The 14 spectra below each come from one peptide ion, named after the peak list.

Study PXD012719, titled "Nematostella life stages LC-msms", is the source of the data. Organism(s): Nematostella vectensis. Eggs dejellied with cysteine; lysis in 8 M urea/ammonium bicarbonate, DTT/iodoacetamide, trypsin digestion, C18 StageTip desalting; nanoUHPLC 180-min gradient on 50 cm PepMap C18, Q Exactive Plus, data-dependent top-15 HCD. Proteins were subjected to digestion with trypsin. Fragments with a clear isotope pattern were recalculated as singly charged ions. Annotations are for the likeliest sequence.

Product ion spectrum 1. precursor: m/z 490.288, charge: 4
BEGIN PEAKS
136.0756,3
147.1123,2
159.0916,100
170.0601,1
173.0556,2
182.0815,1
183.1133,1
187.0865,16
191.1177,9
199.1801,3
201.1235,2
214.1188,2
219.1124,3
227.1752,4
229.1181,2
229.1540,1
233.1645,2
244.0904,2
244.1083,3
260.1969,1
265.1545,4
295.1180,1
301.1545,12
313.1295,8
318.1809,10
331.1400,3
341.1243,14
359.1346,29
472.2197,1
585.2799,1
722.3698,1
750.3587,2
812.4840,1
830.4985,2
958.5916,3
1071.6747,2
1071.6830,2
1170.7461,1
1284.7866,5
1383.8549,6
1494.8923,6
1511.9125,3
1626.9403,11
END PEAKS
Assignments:
  147.1123 y(1)
  191.1177 a(2)
  219.1124 b(2)
  260.1969 y(2)
  812.4840 y(7)-H2O
  830.4985 y(7)
  958.5916 y(8)
  1071.6747 y(9)
  1170.7461 y(10)
  1284.7866 y(11)
  1383.8549 y(12)
  1494.8923 y(13)-NH3
  1511.9125 y(13)
  1626.9403 y(14)
Match: AFIDQVNVIKDKVEVLK (secure)
Monoisotopic mass: 1957.1248 Da
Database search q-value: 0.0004

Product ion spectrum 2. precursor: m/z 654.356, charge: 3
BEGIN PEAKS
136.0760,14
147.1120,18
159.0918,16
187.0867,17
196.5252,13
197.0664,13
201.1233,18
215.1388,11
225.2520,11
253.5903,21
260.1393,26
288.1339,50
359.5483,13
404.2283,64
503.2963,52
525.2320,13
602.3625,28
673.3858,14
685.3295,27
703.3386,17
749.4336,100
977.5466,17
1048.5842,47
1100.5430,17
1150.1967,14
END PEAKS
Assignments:
  147.1120 y(1)
  159.0918 immonium W
  201.1233 y(2)-NH3
  215.1388 int IT
  260.1393 a(2)
  288.1339 b(2)
  404.2283 y(3)
  503.2963 y(4)
  602.3625 y(5)
  673.3858 y(12)^2
  685.3295 b(6)-H2O
  703.3386 b(6)
  749.4336 y(6)
  977.5466 y(8)
  1048.5842 y(9)
Match: TWITNSPIADIFVVWAK (secure)
Monoisotopic mass: 1960.0458 Da
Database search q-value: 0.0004

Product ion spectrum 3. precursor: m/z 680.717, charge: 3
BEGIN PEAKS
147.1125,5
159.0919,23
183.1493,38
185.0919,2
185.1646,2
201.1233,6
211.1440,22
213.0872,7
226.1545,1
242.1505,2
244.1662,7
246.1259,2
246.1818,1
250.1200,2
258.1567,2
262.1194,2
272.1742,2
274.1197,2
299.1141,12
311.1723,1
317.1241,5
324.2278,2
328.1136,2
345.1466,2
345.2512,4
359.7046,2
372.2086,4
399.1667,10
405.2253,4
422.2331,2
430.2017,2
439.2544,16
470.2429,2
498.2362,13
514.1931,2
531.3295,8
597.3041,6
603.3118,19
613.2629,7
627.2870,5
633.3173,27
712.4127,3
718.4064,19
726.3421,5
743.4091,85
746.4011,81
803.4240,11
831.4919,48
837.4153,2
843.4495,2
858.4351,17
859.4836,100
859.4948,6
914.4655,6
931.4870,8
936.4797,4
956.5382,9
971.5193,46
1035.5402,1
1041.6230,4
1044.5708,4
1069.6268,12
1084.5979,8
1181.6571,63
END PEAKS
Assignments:
  147.1125 y(1)
  159.0919 immonium W
  183.1493 int LP-CO
  185.0919 int DP-CO
  211.1440 int LP
  213.0872 int DP
  246.1818 y(2)
  258.1567 b(2)
  324.2278 int LLP
  328.1136 int DPD
  345.2512 y(3)
  372.2086 y(6)^2
  399.1667 int PDW
  405.2253 b(3)
  439.2544 int PILD
  498.2362 int PDWV
  514.1931 int DPDW
  531.3295 y(4)
  597.3041 int PDWVV
  633.3173 b(5)
  718.4064 a(6)
  743.4091 y(6)
  746.4011 b(6)
  831.4919 a(7)
  858.4351 y(7)
  859.4836 b(7)
  956.5382 b(8)
  971.5193 y(8)
  1041.6230 a(9)
  1069.6268 b(9)
  1084.5979 y(9)
  1181.6571 y(10)
Match: TRFPMLLPILDPDWVVK (secure)
Monoisotopic mass: 2039.1278 Da
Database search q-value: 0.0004

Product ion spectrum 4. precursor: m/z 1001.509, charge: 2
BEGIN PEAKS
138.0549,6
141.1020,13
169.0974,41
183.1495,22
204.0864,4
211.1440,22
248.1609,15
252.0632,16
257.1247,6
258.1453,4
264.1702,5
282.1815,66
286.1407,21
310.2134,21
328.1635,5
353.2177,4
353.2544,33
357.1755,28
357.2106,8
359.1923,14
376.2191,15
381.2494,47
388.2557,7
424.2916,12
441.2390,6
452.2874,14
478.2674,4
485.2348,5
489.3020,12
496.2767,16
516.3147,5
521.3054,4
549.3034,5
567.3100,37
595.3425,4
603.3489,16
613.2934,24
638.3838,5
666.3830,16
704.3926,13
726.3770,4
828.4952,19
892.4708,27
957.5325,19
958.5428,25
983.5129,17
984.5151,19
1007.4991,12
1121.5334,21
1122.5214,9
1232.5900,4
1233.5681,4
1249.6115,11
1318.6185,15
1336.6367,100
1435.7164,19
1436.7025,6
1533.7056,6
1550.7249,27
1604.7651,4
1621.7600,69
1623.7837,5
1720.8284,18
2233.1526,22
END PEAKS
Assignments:
  141.1020 a(2)
  169.0974 b(2)
  183.1495 int PI-CO
  211.1440 int PI
  248.1609 y(2)
  264.1702 b(3)-H2O
  282.1815 b(3)
  286.1407 int VAD
  310.2134 int PIV
  353.2544 a(4)
  359.1923 y(3)-NH3
  376.2191 y(3)
  381.2494 b(4)
  424.2916 a(5)
  452.2874 b(5)
  489.3020 y(4)
  496.2767 int PIVAD
  549.3034 b(6)-H2O
  567.3100 b(6)
  595.3425 int PIVADV
  603.3489 y(5)
  638.3838 a(7)
  666.3830 b(7)
  704.3926 y(6)
  892.4708 y(8)
  1007.4991 y(9)
  1121.5334 y(10)
  1232.5900 y(11)-NH3
  1249.6115 y(11)
  1318.6185 y(12)-H2O
  1336.6367 y(12)
  1435.7164 y(13)
  1533.7056 y(14)-NH3
  1550.7249 y(14)
  1621.7600 y(15)
  1720.8284 y(16)
Match: APIVADVSQNDSTTNLQTK (secure)
Monoisotopic mass: 2001.0015 Da
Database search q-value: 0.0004

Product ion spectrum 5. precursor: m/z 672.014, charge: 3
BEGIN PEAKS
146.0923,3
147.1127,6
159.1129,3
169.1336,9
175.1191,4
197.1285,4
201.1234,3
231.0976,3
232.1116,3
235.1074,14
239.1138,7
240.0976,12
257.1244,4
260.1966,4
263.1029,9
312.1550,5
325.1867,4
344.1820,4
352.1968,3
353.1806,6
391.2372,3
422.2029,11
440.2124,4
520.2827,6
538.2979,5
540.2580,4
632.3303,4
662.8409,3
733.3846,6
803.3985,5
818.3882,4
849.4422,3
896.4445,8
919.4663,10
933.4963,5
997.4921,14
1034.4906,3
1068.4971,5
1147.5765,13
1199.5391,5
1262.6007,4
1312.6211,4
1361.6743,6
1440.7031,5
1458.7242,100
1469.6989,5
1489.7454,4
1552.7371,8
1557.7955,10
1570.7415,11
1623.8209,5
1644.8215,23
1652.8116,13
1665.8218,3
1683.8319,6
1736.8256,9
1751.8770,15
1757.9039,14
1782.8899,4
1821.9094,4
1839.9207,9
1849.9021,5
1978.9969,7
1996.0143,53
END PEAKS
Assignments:
  147.1127 y(1)
  169.1336 int VP-CO
  197.1285 int VP
  201.1234 int IS
  239.1138 b(2)-H2O
  240.0976 b(2)-NH3
  257.1244 b(2)
  260.1966 y(2)
  312.1550 int PVD
  352.1968 b(3)-H2O
  353.1806 b(3)-NH3
  391.2372 y(3)
  440.2124 b(4)-NH3
  520.2827 y(4)
  538.2979 b(5)-H2O
  803.3985 b(14)-H2O^2
  849.4422 b(8)-H2O
  919.4663 y(7)
  1034.4906 y(8)
  1147.5765 y(9)
  1262.6007 y(10)
  1361.6743 y(11)
  1440.7031 y(12)-H2O
  1458.7242 y(12)
  1557.7955 y(13)
  1644.8215 y(14)
  1736.8256 b(15)-H2O
  1757.9039 y(15)
  1849.9021 b(16)-H2O
Match: QQISVPVDIDNREEMLK (secure)
Monoisotopic mass: 2013.0201 Da
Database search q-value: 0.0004

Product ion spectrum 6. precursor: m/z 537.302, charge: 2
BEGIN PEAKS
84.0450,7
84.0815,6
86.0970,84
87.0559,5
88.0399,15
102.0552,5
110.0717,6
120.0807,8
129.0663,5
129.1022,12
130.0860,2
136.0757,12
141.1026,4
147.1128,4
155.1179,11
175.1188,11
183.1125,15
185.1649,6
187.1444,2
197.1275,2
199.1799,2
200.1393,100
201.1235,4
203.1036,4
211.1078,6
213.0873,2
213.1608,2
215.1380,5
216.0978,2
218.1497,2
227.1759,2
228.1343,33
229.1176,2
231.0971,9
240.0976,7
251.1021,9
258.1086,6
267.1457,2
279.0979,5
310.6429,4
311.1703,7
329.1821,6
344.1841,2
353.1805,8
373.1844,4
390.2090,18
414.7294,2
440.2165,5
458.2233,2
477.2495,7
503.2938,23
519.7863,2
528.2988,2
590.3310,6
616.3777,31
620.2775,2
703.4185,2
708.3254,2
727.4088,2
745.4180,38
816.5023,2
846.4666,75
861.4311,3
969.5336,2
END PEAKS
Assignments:
  84.0450 immonium E-H2O
  86.0970 immonium L/I
  87.0559 a(1)
  102.0552 immonium E
  175.1188 y(1)
  183.1125 int LS-H2O
  187.1444 int LT-CO
  197.1275 int LT-H2O
  199.1799 int IL-CO
  200.1393 a(2)
  201.1235 int LS
  203.1036 int TE-CO
  211.1078 b(2)-NH3
  213.0873 int TE-H2O
  215.1380 int LT
  216.0978 int SQ
  227.1759 int IL
  228.1343 b(2)
  231.0971 int TE
  311.1703 b(3)-H2O
  329.1821 b(3)
  344.1841 int LTE
  373.1844 y(3)-NH3
  390.2090 y(3)
  414.7294 y(7)-H2O^2
  440.2165 b(4)-H2O
  458.2233 b(4)
  503.2938 y(4)
  528.2988 p-H2O^2
  616.3777 y(5)
  727.4088 y(6)-H2O
  745.4180 y(6)
  846.4666 y(7)
Match: NLTEILSQR (secure)
Monoisotopic mass: 1072.5877 Da
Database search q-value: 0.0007

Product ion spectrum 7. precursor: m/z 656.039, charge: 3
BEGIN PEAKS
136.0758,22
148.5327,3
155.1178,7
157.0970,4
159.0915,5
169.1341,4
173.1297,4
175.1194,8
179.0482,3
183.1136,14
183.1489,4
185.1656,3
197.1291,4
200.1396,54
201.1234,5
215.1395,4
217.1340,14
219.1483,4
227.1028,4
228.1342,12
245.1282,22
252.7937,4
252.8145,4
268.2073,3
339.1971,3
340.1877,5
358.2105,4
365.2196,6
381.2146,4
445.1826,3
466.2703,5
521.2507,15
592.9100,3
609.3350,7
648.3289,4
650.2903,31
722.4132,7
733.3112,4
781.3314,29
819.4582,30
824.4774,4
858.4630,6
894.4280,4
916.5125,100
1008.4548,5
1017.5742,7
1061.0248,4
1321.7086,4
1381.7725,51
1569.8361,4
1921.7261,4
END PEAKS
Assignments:
  197.1291 int IT-H2O
  200.1396 a(2)
  215.1395 int IT
  217.1340 int PF-CO
  228.1342 b(2)
  245.1282 int PF
  358.2105 int IPF
  365.2196 int LPPG
  381.2146 y(3)
  466.2703 int PPGIT
  609.3350 y(5)
  722.4132 y(6)
  819.4582 y(7)
  916.5125 y(8)
  1017.5742 y(9)
  1381.7725 y(13)
Match: NIPFLPPGITPPLLDFSK (probable)
Monoisotopic mass: 1965.0975 Da
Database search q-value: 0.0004

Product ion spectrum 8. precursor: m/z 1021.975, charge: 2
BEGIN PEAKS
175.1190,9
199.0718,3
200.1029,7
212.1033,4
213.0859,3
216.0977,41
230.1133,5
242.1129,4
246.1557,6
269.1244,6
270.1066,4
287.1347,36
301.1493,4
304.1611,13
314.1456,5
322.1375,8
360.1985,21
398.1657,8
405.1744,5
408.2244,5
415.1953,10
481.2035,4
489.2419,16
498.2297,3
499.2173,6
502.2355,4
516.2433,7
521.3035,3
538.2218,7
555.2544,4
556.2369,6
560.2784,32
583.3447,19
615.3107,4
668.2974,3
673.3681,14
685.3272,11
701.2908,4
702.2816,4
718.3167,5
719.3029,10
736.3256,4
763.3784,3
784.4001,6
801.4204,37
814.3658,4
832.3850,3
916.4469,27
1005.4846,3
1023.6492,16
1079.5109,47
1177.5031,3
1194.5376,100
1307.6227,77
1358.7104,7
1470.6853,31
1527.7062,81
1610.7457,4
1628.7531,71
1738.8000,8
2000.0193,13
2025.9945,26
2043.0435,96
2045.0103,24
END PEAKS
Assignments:
  175.1190 y(1)
  199.0718 b(2)-NH3
  200.1029 int AQ
  212.1033 int QT-H2O
  216.0977 b(2)
  230.1133 int QT
  246.1557 y(2)
  269.1244 b(3)-H2O
  270.1066 b(3)-NH3
  287.1347 b(3)
  301.1493 int AQT
  314.1456 int NAQ
  322.1375 int TGY
  360.1985 y(3)
  398.1657 b(4)-NH3
  415.1953 b(4)
  489.2419 y(4)
  498.2297 b(5)-H2O
  499.2173 b(5)-NH3
  516.2433 b(5)
  555.2544 b(6)-H2O
  556.2369 b(6)-NH3
  560.2784 y(5)
  673.3681 y(6)
  718.3167 b(7)-H2O
  719.3029 b(7)-NH3
  736.3256 b(7)
  784.4001 y(7)-NH3
  801.4204 y(7)
  832.3850 b(8)-NH3
  916.4469 y(8)
  1079.5109 y(9)
  1177.5031 y(10)-NH3
  1194.5376 y(10)
  1307.6227 y(11)
  1470.6853 y(12)
  1527.7062 y(13)
  1610.7457 y(14)-H2O
  1628.7531 y(14)
  1738.8000 y(15)-H2O
Match: TNAQTGYIDYDQLAENAR (secure)
Monoisotopic mass: 2041.9341 Da
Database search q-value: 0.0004

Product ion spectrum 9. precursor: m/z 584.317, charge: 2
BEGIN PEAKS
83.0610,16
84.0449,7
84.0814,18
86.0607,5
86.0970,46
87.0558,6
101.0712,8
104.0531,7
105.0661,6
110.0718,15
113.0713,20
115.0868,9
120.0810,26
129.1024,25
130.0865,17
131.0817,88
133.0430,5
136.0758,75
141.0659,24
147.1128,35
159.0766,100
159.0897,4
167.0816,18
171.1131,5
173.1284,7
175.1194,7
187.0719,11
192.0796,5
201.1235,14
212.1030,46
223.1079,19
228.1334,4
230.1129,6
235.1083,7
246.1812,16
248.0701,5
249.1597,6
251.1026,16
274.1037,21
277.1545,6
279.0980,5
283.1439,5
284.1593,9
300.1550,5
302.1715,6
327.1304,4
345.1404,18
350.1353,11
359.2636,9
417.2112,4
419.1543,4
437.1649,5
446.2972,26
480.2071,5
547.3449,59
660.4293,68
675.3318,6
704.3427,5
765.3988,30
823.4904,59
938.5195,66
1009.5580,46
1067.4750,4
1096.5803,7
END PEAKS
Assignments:
  84.0814 immonium K-NH3
  86.0970 immonium L/I
  129.1024 y(1)-H2O
  130.0865 y(1)-NH3
  131.0817 a(2)
  136.0758 immonium Y
  141.0659 b(2)-H2O
  147.1128 y(1)
  159.0766 b(2)
  173.1284 int SL-CO
  187.0719 int AD
  201.1235 int SL
  212.1030 b(3)-H2O
  230.1129 b(3)
  246.1812 y(2)
  249.1597 int YL-CO
  251.1026 int DY-CO
  274.1037 int SAD
  277.1545 int YL
  279.0980 int DY
  284.1593 int LTS-H2O
  302.1715 int LTS
  327.1304 b(4)-H2O
  345.1404 b(4)
  350.1353 int ADY
  359.2636 y(3)
  437.1649 int SADY
  446.2972 y(4)
  547.3449 y(5)
  660.4293 y(6)
  823.4904 y(7)
  938.5195 y(8)
  1009.5580 y(9)
  1096.5803 y(10)
Match: ASADYLTSLVK (secure)
Monoisotopic mass: 1166.6183 Da
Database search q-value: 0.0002

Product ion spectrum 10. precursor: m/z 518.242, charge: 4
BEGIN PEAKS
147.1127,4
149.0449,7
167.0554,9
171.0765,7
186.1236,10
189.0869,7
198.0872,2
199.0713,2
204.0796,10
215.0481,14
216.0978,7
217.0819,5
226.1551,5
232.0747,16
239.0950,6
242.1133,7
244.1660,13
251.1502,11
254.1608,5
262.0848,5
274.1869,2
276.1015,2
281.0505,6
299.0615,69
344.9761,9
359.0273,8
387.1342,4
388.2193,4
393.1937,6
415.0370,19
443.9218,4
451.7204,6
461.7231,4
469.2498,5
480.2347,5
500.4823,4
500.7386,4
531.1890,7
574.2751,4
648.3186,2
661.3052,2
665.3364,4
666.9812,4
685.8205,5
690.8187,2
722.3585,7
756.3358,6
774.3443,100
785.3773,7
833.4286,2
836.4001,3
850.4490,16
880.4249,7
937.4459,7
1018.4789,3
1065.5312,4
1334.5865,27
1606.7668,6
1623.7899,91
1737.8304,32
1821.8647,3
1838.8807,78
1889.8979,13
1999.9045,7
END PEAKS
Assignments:
  147.1127 y(1)
  186.1236 int GK
  198.0872 int TN-H2O
  204.0796 a(2)
  216.0978 int TN
  226.1551 y(2)-H2O
  232.0747 b(2)
  242.1133 int GSP
  244.1660 y(2)
  254.1608 int PR
  262.0848 int C[Carbamidomethyl]T
  387.1342 int PC[Carbamidomethyl]E
  388.2193 y(4)
  451.7204 y(8)^2
  469.2498 int TNPR
  480.2347 y(9)^2
  500.4823 y(18)^4
  531.1890 int PC[Carbamidomethyl]EGS
  665.3364 int PRPANE
  666.9812 y(18)^3
  685.8205 y(13)^2
  756.3358 y(7)-H2O
  774.3443 y(7)
  1606.7668 y(15)-NH3
  1623.7899 y(15)
  1737.8304 y(16)
  1821.8647 y(17)-NH3
  1838.8807 y(17)
Match: AC[Carbamidomethyl]TNPRPANEGKPC[Carbamidomethyl]EGSPK (secure)
Monoisotopic mass: 2068.9419 Da
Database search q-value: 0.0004

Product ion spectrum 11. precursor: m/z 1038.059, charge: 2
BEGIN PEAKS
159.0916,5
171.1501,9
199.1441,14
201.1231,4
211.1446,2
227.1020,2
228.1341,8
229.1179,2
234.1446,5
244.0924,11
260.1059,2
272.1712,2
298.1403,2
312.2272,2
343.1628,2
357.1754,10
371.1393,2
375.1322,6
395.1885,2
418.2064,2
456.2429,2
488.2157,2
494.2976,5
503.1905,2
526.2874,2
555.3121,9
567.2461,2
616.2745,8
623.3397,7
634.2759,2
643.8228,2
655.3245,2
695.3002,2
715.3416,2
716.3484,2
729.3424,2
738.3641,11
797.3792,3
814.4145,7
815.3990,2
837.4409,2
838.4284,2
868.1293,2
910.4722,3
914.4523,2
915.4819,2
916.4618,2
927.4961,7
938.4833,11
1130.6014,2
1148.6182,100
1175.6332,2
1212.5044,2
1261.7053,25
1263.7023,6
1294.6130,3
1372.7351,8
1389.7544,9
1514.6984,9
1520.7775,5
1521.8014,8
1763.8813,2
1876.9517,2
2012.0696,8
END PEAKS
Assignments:
  171.1501 a(2)
  199.1441 b(2)
  201.1231 int TV
  211.1446 int LP
  228.1341 int IN
  234.1446 y(2)
  244.0924 int NE
  260.1059 int MQ
  312.2272 b(3)
  357.1754 int INE
  375.1322 int NEM
  456.2429 int VINE
  488.2157 int INEM
  494.2976 y(4)
  503.1905 int NEMQ
  526.2874 y(9)^2
  555.3121 b(5)
  623.3397 y(5)
  655.3245 int PITVDE
  738.3641 y(6)
  797.3792 b(7)-NH3
  814.4145 b(7)
  837.4409 y(7)
  910.4722 b(8)-NH3
  927.4961 b(8)
  938.4833 y(8)
  1130.6014 y(10)-H2O
  1148.6182 y(10)
  1261.7053 y(11)
  1372.7351 y(12)-NH3
  1389.7544 y(12)
  1763.8813 y(15)
  1876.9517 y(16)
Match: VVINEMQLPITVDEFLSK (secure)
Monoisotopic mass: 2074.1020 Da
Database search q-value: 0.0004

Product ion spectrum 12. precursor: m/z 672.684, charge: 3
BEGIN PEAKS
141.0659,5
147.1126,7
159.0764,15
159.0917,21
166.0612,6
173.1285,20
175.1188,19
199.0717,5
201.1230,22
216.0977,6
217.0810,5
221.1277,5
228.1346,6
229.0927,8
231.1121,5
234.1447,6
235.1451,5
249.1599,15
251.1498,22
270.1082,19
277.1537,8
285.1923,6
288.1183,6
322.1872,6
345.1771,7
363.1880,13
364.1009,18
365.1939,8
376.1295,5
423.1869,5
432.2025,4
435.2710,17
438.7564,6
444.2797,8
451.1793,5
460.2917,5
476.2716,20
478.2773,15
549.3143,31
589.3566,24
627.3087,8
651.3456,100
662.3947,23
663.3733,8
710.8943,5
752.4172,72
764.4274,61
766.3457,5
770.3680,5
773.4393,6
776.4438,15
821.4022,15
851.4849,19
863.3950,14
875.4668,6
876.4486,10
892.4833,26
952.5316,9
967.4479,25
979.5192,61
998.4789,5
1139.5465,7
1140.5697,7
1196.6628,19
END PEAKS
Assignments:
  173.1285 int LS-CO
  175.1188 y(1)
  199.0717 int SE-H2O
  201.1230 int LS
  216.0977 int NT
  217.0810 int SE
  228.1346 int NL
  251.1498 b(2)
  322.1872 y(2)
  365.1939 b(3)
  376.1295 int NTC[Carbamidomethyl]
  435.2710 y(3)
  478.2773 b(4)
  549.3143 b(5)
  651.3456 y(5)
  662.3947 b(6)
  764.4274 y(6)
  776.4438 b(7)
  875.4668 y(7)-NH3
  892.4833 y(7)
  979.5192 y(8)
  1139.5465 y(9)
Match: IHNLALNTC[Carbamidomethyl]SQLSELFR (secure)
Monoisotopic mass: 2015.0258 Da
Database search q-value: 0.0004

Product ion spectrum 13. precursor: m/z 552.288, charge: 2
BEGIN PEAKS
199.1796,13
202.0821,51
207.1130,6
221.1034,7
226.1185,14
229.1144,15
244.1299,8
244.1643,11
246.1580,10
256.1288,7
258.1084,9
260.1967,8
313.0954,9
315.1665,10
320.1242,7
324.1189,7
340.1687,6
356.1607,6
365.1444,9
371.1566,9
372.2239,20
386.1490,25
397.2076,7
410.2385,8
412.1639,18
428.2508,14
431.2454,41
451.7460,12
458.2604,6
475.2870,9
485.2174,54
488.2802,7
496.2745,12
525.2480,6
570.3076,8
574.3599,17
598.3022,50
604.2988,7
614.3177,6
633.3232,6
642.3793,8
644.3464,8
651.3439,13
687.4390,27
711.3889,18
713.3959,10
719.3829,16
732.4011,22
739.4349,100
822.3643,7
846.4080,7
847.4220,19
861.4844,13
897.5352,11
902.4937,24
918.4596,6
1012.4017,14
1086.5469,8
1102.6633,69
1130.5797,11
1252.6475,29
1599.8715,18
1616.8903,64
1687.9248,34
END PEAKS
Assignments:
  202.0821 b(2)
  244.1643 y(2)
  365.1444 b(3)
  451.7460 y(8)^2
  458.2604 y(4)
  642.3793 y(6)
  739.4349 y(7)
  902.4937 y(8)
Match: SNYPAIDVPK (secure)
Monoisotopic mass: 1102.5659 Da
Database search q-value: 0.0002

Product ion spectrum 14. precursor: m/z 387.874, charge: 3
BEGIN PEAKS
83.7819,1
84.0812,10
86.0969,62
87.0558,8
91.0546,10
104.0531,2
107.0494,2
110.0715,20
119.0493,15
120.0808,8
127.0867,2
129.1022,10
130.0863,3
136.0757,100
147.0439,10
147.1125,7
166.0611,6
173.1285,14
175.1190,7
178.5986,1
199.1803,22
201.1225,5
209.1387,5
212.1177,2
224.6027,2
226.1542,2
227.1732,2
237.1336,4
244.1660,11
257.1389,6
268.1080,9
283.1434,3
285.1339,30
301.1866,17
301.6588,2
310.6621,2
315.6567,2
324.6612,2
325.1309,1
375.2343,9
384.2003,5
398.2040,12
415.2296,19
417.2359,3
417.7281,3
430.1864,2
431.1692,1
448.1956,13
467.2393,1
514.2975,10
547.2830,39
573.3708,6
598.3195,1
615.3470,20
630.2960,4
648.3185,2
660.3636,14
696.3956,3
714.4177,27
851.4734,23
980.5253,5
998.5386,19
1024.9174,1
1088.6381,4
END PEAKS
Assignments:
  84.0812 immonium K-NH3
  87.0558 immonium N
  110.0715 immonium H
  120.0808 immonium F
  129.1022 y(1)-H2O
  130.0863 y(1)-NH3
  136.0757 immonium Y
  147.1125 y(1)
  173.1285 int VT-CO
  201.1225 int VT
  209.1387 int HV-CO
  224.6027 b(3)^2
  226.1542 y(2)-H2O
  237.1336 int HV
  244.1660 y(2)
  257.1389 int FH-CO
  283.1434 a(2)
  285.1339 int FH
  301.1866 y(3)
  315.6567 b(5)-H2O^2
  324.6612 b(5)^2
  384.2003 int FHV
  398.2040 y(4)-NH3
  415.2296 y(4)
  417.2359 y(8)-H2O^2
  417.7281 y(8)-NH3^2
  430.1864 b(3)-H2O
  448.1956 b(3)
  514.2975 y(5)
  598.3195 y(6)-NH3
  615.3470 y(6)
  630.2960 b(5)-H2O
  648.3185 b(5)
  696.3956 y(7)-H2O
  714.4177 y(7)
  851.4734 y(8)
  980.5253 y(9)-H2O
  998.5386 y(9)
Match: YFHVTVNGPK (secure)
Monoisotopic mass: 1160.5978 Da
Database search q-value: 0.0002